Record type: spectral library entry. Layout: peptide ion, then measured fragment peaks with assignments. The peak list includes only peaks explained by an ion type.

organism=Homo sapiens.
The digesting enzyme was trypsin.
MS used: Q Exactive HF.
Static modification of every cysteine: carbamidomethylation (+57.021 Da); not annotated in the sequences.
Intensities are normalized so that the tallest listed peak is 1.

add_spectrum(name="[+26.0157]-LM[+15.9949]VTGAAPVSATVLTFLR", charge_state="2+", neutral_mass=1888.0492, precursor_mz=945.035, data=[(120.082, 0.03, "immonium F"), (175.119, 0.04, "y1"), (230.113, 0.06, "int(TGA)"), (259.148, 0.27, "a2"), (268.168, 0.03, "int(APV)"), (269.131, 0.06, "b2-18"), (287.143, 0.45, "b2"), (386.209, 0.15, "b3"), (469.250, 0.04, "b4-18"), (487.256, 0.03, "b4"), (526.272, 0.11, "b5-18"), (544.279, 0.05, "b5"), (615.318, 0.17, "b6"), (748.477, 0.04, "y6"), (1007.588, 0.05, "y9"), (1203.709, 1.00, "y11"), (1274.736, 0.22, "y12"), (1345.808, 0.05, "y13"), (1402.789, 0.13, "y14"), (1503.835, 0.17, "y15")])
Confidence: high, 90%

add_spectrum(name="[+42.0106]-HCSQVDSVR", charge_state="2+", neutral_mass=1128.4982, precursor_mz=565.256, data=[(110.072, 0.11, "immonium H"), (133.044, 0.04, "immonium C(cam)"), (152.082, 1.00, "a1"), (158.092, 0.04, "y1-17"), (175.120, 0.29, "y1"), (180.076, 0.11, "b1"), (312.113, 0.05, "a2"), (322.096, 0.11, "b2-18"), (340.108, 0.18, "b2"), (361.219, 0.37, "y3"), (476.244, 0.06, "y4"), (556.250, 0.33, "prec-18(2+)"), (575.313, 0.05, "y5"), (703.370, 0.04, "y6"), (751.283, 0.03, "b6-18"), (769.298, 0.03, "b6"), (790.406, 0.80, "y7"), (933.409, 0.04, "y8-17"), (950.433, 0.59, "y8")])
Confidence: high, 85%